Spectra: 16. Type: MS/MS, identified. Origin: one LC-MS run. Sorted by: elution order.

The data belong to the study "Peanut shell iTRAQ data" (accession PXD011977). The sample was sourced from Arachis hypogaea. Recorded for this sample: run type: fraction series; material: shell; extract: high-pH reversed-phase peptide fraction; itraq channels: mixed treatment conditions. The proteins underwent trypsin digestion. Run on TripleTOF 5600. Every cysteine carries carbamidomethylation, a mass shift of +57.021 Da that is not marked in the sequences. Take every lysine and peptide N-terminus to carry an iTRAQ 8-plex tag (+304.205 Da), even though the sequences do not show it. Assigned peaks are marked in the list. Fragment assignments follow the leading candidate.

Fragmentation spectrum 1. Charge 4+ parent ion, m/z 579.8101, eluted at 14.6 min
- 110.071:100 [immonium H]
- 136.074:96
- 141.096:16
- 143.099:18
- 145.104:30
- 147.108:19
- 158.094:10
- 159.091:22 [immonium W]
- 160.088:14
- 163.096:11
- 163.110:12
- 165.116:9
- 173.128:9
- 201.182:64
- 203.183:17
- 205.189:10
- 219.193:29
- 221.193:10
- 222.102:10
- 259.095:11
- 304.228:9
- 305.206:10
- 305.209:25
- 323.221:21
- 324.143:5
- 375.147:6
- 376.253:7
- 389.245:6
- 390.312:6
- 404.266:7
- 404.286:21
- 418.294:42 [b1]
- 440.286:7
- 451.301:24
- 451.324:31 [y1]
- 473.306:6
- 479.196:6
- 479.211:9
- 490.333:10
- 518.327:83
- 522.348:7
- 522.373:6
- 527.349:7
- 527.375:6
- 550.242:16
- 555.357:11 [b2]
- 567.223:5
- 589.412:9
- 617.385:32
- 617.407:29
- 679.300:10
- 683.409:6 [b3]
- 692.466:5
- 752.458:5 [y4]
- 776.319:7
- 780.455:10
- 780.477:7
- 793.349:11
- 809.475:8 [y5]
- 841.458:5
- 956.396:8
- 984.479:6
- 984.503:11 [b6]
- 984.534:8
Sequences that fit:
1) LHQGEDWHSIGDSVK (near certain, 99%)

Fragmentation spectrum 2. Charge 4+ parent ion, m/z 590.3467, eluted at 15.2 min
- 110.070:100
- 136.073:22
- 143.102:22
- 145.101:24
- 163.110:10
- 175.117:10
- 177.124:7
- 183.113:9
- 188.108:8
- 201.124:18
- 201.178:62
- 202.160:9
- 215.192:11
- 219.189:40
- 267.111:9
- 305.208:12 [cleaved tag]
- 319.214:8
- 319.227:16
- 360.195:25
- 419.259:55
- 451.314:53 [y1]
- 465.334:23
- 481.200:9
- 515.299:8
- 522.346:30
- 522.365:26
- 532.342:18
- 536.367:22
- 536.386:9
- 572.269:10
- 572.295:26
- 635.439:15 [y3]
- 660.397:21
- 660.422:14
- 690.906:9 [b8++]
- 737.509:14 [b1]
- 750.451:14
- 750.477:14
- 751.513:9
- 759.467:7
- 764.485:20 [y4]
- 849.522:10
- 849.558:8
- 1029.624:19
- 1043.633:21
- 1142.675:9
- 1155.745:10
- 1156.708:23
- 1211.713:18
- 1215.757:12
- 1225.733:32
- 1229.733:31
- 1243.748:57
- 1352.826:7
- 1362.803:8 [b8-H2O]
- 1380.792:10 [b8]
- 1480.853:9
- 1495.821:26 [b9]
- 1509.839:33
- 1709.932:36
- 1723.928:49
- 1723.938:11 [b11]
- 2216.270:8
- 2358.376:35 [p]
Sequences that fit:
1) KGGPSTFPDVEAIK (very likely, 90%)

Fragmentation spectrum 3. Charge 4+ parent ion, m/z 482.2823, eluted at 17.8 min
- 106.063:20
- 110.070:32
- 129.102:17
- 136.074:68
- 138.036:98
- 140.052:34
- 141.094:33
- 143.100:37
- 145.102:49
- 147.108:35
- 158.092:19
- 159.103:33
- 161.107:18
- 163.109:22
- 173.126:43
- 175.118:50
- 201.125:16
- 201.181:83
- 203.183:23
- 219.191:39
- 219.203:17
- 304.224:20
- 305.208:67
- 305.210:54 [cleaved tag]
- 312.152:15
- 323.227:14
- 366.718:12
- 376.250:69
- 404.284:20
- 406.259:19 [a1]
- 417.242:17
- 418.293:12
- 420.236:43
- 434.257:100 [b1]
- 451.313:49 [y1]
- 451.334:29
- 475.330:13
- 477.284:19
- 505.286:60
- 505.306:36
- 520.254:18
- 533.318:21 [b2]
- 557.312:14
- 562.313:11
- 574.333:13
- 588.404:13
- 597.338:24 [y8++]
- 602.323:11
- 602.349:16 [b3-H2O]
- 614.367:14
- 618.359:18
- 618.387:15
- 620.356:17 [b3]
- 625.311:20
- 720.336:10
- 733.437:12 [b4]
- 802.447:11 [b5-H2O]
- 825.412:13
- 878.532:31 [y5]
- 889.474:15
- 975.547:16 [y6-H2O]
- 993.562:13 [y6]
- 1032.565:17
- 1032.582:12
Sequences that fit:
1) EVSISLDGVRDK (near certain, 99%)

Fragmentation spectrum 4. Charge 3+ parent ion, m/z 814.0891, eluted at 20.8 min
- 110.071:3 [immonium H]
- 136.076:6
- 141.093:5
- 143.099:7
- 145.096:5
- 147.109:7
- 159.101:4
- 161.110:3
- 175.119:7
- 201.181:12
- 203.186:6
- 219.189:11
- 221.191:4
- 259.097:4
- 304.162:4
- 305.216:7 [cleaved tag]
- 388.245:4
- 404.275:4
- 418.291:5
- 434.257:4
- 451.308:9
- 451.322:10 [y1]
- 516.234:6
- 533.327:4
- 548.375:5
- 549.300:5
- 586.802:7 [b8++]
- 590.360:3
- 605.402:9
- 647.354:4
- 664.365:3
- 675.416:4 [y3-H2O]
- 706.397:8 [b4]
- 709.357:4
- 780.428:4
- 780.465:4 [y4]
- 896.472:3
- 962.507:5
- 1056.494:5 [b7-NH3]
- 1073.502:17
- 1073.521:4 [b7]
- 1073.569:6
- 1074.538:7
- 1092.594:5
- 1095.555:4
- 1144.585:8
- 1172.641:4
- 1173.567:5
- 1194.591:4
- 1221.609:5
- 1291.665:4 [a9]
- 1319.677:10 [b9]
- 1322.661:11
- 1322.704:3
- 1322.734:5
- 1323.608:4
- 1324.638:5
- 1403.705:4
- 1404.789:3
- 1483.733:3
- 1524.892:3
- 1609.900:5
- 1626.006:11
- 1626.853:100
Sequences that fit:
1) SSLNHDDVFILDSQNK (very likely, 90%)

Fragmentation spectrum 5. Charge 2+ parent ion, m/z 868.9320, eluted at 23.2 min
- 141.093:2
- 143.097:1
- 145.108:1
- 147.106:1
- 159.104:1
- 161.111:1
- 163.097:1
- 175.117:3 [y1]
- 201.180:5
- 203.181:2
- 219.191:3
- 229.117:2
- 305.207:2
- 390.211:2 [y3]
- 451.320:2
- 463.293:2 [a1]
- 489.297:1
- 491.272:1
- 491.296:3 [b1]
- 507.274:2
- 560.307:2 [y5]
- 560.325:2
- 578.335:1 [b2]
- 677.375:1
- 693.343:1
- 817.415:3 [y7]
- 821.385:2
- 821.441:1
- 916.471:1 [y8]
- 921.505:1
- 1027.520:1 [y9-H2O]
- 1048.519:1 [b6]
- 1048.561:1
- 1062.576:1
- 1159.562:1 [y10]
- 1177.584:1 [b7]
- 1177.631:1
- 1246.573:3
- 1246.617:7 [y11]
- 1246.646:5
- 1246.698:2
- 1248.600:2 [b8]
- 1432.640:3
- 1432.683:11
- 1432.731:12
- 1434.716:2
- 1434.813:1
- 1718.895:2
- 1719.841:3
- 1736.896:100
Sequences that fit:
1) WSNEVQEAVQSR (very likely, 90%)

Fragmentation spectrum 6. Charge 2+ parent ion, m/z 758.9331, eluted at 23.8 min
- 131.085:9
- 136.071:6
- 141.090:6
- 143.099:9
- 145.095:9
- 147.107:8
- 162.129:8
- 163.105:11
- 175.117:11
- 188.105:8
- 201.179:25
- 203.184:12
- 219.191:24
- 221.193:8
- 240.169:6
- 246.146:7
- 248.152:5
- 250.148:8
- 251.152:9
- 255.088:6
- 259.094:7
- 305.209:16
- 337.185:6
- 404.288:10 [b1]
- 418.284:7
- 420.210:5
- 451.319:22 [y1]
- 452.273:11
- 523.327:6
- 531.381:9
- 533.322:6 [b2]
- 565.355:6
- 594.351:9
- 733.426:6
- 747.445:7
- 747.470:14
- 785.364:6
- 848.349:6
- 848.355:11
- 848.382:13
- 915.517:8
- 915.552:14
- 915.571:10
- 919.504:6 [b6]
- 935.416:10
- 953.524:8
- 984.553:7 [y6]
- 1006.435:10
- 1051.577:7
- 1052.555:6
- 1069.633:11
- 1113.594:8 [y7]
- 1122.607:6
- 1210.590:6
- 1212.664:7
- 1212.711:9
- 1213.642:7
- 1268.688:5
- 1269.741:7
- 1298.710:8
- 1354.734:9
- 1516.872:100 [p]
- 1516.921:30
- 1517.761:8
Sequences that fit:
1) VEGLESFK (very likely, 90%)

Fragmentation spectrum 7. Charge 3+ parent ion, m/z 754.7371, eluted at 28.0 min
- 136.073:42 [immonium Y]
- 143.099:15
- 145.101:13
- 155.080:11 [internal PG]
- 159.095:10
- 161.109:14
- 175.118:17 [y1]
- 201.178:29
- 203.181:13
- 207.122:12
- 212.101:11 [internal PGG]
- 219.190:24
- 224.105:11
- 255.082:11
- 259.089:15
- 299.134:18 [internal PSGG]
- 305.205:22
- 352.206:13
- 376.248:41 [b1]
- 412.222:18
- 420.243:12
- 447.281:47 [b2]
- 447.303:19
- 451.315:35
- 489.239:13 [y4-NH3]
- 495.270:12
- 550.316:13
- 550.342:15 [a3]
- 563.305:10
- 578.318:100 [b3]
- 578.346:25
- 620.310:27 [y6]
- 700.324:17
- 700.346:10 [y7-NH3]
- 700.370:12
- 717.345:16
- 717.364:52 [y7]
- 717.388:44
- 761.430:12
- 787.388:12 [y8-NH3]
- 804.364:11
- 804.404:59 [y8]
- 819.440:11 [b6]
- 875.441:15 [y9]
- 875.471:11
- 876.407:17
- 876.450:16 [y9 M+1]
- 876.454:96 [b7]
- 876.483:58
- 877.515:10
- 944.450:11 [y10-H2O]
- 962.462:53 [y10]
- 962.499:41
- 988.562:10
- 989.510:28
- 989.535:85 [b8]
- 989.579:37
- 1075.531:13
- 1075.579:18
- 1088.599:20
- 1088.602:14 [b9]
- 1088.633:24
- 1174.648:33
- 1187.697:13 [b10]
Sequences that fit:
1) AAMPSGGLVVISASPGGPAYR (near certain, 99%)

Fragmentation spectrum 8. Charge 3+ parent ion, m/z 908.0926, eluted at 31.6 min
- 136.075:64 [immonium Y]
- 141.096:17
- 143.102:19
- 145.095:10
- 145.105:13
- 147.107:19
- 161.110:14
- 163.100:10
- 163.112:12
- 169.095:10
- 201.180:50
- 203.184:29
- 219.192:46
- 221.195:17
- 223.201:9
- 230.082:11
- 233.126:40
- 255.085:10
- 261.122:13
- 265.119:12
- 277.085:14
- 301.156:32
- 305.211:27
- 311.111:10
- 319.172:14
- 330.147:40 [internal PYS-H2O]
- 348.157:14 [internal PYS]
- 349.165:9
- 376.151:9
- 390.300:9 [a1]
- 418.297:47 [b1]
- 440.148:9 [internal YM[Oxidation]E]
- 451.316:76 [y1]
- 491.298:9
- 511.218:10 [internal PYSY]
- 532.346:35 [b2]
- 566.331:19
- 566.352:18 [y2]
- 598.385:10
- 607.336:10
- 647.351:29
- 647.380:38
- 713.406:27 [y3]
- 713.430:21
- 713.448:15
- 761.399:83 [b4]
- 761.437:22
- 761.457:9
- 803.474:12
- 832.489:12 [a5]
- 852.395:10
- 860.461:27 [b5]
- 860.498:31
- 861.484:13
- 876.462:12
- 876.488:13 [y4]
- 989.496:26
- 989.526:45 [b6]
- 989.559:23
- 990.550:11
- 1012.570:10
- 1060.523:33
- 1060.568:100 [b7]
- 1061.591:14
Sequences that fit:
1) INDNVEAPYSYM[Oxidation]EYFDK (near certain, 99%)

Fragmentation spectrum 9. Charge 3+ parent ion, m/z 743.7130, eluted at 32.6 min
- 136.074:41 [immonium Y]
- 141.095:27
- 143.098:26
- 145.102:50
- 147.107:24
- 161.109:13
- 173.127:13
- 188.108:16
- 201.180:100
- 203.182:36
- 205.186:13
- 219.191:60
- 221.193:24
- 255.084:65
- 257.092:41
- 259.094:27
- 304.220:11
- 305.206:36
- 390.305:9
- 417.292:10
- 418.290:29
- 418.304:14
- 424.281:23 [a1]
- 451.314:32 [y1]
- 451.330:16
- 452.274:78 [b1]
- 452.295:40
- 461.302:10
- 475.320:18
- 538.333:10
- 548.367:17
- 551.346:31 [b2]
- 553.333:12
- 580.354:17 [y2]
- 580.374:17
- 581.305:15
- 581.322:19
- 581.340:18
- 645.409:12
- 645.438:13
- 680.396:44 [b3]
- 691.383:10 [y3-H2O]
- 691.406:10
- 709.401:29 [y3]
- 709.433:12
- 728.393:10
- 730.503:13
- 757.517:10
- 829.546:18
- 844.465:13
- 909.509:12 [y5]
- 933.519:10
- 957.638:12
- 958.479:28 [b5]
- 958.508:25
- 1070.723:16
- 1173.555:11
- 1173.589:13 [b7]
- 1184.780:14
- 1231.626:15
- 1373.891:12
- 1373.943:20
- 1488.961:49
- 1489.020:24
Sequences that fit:
1) FVEYDTNFSIEEK (near certain, 99%)

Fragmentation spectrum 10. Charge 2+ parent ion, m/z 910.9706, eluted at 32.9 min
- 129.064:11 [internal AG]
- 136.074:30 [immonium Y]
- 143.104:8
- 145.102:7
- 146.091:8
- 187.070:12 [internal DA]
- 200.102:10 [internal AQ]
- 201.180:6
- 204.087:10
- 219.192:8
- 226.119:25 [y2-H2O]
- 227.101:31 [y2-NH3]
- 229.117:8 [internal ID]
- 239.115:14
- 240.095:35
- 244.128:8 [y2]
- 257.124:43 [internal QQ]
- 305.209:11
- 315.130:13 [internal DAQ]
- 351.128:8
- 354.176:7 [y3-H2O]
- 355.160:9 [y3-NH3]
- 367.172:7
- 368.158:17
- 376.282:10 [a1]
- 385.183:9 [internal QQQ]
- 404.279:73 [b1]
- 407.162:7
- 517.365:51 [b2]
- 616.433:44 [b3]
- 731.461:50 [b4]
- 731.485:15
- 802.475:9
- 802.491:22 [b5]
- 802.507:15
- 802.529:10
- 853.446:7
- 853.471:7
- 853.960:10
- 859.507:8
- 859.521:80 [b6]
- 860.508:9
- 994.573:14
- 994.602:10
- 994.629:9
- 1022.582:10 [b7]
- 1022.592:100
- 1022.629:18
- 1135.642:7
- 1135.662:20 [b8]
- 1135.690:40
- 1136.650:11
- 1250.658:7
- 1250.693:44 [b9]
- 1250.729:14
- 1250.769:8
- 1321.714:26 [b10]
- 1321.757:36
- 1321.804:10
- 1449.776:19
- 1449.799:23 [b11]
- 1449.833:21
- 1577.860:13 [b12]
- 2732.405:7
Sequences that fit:
1) VLVDAGYIDAQQQP (near certain, 99%)

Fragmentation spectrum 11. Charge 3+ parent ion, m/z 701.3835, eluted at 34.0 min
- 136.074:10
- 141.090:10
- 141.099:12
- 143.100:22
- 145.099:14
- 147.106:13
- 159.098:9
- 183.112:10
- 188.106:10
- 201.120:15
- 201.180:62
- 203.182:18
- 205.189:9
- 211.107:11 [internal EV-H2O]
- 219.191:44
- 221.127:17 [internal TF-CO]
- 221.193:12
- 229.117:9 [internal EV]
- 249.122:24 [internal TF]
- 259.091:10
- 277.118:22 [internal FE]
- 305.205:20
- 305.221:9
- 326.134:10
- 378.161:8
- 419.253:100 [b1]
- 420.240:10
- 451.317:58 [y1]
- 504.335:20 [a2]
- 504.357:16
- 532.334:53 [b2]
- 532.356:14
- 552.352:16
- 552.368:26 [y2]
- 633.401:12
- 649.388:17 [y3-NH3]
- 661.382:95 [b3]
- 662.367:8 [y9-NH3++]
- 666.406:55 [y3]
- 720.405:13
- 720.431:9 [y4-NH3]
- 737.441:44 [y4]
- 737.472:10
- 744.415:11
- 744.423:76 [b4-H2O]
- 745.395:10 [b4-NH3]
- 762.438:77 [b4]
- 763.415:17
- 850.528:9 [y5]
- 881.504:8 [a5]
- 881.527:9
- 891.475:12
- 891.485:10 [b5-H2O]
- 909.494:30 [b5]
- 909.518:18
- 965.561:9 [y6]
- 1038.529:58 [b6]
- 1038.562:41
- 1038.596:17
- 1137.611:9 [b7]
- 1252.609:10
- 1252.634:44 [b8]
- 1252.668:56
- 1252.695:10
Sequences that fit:
1) NLETFEVDIANTK (near certain, 99%)

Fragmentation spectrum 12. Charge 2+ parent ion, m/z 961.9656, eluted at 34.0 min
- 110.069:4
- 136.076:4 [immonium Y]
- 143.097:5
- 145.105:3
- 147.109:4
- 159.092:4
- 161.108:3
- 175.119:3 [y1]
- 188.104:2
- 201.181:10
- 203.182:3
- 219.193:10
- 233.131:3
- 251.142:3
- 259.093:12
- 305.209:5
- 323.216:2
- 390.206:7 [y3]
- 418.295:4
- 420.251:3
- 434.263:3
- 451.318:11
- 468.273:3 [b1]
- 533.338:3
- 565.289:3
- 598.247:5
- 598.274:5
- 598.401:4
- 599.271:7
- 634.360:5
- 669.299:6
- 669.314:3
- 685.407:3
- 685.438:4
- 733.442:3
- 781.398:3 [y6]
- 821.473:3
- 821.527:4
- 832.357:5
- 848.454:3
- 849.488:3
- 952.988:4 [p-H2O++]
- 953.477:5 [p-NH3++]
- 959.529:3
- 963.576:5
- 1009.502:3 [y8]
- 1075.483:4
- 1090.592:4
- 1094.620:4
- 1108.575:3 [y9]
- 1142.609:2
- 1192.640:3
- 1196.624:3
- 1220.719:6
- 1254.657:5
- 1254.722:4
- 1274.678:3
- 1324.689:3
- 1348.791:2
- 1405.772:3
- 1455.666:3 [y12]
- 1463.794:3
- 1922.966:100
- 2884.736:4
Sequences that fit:
1) YEMSVVEIYDQSR (very likely, 90%)

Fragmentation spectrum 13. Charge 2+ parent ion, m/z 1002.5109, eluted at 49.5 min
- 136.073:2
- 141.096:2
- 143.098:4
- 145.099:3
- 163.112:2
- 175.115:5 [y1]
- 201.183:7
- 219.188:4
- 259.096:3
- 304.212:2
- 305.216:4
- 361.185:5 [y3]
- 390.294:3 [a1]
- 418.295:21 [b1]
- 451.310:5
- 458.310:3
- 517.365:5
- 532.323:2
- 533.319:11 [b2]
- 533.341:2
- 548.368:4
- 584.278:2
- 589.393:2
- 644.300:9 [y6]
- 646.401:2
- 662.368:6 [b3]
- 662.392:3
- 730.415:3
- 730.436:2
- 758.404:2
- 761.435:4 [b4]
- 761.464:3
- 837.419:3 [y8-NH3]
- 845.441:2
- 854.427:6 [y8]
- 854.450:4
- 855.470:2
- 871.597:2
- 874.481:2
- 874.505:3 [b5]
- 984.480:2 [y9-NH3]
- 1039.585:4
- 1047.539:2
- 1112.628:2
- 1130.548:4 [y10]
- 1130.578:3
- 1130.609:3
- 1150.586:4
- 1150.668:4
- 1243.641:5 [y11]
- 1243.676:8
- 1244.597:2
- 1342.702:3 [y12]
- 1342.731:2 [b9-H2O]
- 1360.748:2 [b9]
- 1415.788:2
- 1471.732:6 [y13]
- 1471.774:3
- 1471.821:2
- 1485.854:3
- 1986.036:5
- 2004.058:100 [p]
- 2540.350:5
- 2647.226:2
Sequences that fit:
1) IDEVLEFPLPGEGER (near certain, 99%)

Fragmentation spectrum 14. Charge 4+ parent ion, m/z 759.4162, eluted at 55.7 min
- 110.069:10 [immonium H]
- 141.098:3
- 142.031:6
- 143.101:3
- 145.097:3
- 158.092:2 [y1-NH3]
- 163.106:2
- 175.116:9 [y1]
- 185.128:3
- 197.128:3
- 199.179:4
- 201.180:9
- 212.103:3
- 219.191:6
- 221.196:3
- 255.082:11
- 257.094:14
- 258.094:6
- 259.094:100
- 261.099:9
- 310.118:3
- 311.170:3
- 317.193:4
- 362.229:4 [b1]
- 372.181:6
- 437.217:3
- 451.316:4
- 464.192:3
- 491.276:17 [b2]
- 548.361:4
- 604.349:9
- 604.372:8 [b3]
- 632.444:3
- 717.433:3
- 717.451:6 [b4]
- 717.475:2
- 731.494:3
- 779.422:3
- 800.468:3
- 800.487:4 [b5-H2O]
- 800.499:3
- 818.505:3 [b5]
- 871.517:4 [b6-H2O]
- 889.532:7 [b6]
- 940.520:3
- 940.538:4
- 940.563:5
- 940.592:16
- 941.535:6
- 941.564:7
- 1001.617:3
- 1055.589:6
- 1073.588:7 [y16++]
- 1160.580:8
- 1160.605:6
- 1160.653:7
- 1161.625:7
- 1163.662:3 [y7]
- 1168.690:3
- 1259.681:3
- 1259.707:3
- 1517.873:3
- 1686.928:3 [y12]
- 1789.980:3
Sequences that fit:
1) GEILTALAQFGHDLTLEEANKR (very likely, 90%)

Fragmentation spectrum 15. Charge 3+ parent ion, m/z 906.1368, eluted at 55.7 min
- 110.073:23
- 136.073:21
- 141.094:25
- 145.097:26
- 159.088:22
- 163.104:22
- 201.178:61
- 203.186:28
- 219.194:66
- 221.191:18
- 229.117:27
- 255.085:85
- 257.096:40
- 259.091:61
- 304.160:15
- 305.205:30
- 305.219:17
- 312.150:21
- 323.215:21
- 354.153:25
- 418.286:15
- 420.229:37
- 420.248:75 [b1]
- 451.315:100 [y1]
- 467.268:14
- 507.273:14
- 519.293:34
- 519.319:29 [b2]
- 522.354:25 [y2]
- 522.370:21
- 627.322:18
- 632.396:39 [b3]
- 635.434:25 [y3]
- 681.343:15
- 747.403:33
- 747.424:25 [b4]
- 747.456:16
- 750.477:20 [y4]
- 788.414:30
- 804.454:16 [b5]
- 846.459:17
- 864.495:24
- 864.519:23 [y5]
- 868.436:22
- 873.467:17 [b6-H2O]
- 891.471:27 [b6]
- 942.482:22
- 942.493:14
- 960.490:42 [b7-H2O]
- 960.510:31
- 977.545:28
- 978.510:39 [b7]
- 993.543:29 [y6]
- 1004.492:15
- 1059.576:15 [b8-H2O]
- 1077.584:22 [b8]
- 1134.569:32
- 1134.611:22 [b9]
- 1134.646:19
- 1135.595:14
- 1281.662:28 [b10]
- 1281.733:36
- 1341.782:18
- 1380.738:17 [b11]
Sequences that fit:
1) DVLDGSSVGFVETLENDLAK (near certain, 99%)

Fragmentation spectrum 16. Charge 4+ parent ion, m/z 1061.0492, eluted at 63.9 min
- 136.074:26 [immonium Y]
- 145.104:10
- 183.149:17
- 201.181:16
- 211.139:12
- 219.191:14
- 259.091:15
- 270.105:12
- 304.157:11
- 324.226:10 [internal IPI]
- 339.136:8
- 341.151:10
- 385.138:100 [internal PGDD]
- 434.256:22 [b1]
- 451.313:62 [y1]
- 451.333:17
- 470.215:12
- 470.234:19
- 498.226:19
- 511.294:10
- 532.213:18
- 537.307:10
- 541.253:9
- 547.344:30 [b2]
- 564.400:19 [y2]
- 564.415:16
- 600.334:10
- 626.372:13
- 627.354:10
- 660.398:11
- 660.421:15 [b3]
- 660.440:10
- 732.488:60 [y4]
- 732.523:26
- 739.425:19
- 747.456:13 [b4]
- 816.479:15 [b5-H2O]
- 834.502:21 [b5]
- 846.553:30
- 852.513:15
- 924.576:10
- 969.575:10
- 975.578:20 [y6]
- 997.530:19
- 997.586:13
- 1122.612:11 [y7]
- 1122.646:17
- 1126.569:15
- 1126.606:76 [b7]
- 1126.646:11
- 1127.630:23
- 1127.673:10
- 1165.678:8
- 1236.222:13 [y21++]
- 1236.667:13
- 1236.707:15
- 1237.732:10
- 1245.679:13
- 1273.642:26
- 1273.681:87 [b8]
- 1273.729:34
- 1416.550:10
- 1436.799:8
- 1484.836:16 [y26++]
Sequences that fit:
1) ELLSSYEFPGDDIPIISGSALLALEALM[Oxidation]ENPAIK (very likely, 90%)